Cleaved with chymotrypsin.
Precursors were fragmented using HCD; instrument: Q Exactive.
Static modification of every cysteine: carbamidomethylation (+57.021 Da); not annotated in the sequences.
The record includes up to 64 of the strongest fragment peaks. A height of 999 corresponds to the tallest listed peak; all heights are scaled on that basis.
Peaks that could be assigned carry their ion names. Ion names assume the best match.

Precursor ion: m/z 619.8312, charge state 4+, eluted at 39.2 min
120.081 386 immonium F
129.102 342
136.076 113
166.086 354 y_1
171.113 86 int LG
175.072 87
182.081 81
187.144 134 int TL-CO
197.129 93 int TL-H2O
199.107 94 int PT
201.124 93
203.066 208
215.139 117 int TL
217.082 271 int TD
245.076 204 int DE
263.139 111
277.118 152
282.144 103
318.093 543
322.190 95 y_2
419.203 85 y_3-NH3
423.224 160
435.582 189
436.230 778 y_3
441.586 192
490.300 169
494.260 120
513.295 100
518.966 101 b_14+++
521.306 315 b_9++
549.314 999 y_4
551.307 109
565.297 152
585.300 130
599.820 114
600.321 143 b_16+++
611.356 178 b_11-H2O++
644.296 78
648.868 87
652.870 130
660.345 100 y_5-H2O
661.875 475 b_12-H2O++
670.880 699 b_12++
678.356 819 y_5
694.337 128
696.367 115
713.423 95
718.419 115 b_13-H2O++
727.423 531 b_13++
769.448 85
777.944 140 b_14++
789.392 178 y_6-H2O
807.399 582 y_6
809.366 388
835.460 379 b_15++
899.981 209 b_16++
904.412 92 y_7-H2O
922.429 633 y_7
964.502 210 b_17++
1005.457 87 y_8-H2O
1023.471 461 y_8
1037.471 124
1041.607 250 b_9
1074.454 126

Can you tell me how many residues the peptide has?
Residue count: 21.

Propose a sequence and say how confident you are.
KRLGIEKTDPTTLTDEEINRF (0.99)

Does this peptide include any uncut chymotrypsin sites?
2 missed: after L3 and L13.